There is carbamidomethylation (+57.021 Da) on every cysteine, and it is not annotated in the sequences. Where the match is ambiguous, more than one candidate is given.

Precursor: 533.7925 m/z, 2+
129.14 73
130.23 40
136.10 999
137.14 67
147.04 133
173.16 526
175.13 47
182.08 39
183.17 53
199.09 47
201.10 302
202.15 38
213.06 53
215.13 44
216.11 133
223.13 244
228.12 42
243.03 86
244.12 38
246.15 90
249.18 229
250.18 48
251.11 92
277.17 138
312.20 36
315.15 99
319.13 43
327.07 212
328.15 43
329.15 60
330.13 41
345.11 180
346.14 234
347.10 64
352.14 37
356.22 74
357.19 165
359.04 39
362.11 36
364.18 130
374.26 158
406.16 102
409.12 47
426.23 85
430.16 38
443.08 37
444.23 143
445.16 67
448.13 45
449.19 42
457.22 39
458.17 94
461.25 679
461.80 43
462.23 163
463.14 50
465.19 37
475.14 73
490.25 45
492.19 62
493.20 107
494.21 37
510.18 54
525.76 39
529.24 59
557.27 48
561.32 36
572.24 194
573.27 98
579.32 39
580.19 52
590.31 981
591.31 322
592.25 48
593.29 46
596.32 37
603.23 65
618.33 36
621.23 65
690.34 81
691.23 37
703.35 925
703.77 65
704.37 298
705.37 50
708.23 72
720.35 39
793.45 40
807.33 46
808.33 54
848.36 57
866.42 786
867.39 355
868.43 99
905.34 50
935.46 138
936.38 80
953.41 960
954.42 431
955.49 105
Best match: ISYLESQVK (confident)
Formula: C48H79N11O16
Monoisotopic mass: 1065.5706 Da
Mass error: -0.2 ppm
Explained intensity: 62%
Bond coverage: 8 of 8
Measured neutral mass: 1065.570 Da
Peptide ends: one end was not made by the enzyme
Order not shown by the fragments: none
Explained peaks: y1 at 147.04, y2 at 246.15, y3 at 374.26, y4 at 461.25, y5 at 590.31, y6 at 703.35, y7 at 866.42, y8 at 953.41, b2 at 201.10, b3 at 364.18, y2-H2O at 228.12, y3-H2O at 356.22, y3-NH3 at 357.19, y4-NH3 at 444.23, y5-H2O at 572.24, y8-H2O at 935.46, b2-H2O at 183.17, b3-H2O at 346.14, a2 at 173.16, imm. Y at 136.10, y5 iso1 at 591.31, y7 iso1 at 867.39, y8-H2O iso1 at 936.38, y8 iso1 at 954.42

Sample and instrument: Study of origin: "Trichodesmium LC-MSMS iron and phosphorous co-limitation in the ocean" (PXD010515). Species of origin: Trichodesmium erythraeum IMS101. Sample conditions: strain: IMS101. Proteolysis: trypsin. The data come from Orbitrap Fusion. MS2 resolution: low (0.5 m/z tolerance).